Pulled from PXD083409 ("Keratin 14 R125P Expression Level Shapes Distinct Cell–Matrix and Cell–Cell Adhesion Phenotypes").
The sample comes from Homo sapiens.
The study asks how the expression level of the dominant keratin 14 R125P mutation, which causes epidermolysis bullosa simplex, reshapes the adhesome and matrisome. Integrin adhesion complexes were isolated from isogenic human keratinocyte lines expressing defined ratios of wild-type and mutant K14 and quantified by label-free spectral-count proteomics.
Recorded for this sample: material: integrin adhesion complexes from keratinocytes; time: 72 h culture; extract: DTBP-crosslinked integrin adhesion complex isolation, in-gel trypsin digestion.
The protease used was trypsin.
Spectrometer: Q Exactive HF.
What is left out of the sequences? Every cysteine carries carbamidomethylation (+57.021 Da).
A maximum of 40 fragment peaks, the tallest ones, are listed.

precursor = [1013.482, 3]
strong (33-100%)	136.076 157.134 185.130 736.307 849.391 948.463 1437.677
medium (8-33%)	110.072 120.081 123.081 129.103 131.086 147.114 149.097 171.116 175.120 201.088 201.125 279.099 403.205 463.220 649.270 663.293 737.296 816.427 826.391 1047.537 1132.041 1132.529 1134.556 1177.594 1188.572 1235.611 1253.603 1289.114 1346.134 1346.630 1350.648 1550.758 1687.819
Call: ALYDAELSQMQTHISDTSVVLSMDNNR
Confidence: 0.99
Close rivals: none in contention
Mods: none
Elemental formula: C126H204N36O47S2
Monoisotopic mass: 3037.4121 Da
Neutral mass: 3037.424 Da
Order not shown by the fragments: A1-L2, A5-E6, S8-T12, M23-D24
What each peak is: 175.12 y1 | 403.21 y3 | 649.27 y5 | 736.31 y6 | 849.39 y7 | 948.46 y8 | 1047.54 y9 | 1134.56 y10 | 1235.61 y11 | 1350.65 y12 | 1437.68 y13 | 1550.76 y14 | 1687.82 y15 | 1132.04 y20++ | 1188.57 y21++ | 1346.13 y24++ | 185.13 b2 | 463.22 b4 | 663.29 b6 | 157.13 a2 | 201.09 int AE | 201.13 int LS | 279.10 int YD | 110.07 H immonium | 136.08 Y immonium | 1346.63 y24++ M+1